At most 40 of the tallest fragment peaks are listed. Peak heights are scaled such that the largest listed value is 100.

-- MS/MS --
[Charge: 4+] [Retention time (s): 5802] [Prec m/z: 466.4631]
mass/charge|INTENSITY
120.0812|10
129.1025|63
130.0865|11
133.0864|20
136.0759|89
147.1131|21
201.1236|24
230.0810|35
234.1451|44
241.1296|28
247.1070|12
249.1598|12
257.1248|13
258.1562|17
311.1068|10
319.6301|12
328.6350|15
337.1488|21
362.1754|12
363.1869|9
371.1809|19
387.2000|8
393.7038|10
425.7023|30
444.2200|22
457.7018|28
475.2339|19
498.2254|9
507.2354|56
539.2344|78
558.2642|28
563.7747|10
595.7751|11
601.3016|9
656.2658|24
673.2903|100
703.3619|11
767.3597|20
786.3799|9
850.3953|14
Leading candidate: TREGNDLYM(ox)EM(ox)KESK
Reliability: 99%
Other possibilities: none in contention
PTMs: oxidation on M9 and oxidation on M11
Elemental formula: C75H123N21O30S2
Calculated monoisotopic mass: 1861.8186 Da
Matched intensity: 78%
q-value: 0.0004
Source protein: ATP synthase subunit beta, chloroplastic (atpB, P06284)
Protein positions: 204-218
Neutral mass: 1861.823 Da
Order not shown by the fragments: T1-R2, E10-K12
What each peak is: 673.29: b6+, 136.08: Y immonium, 539.23: y8++, 129.10: y1-H2O+, 507.24: y8-CH4SO++, 234.15: y2+, 425.70: y7-CH4SO++, 558.26: b5+, 457.70: y7++, 241.13: b2-NH3+, 656.27: b6-NH3+, 444.22: b4+, 147.11: y1+, 337.15: b6++, 767.36: y6+, 258.16: b2+, 328.64: b6-NH3++, 850.40: y7-CH4SO+, 130.09: y1-NH3+, 595.78: y9++, 703.36: y6-CH4SO+, 563.77: y9-CH4SO++, 311.11: int. YM(ox), 363.19: y3+, 786.38: b7+, 387.20: b3+

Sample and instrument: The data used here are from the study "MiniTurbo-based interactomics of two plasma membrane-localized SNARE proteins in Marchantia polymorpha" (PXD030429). The sample derives from Marchantia polymorpha. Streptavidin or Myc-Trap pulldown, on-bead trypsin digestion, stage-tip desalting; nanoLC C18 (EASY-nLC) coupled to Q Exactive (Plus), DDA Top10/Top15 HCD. Digestion: trypsin. Which instrument and fragmentation? Q Exactive and HCD.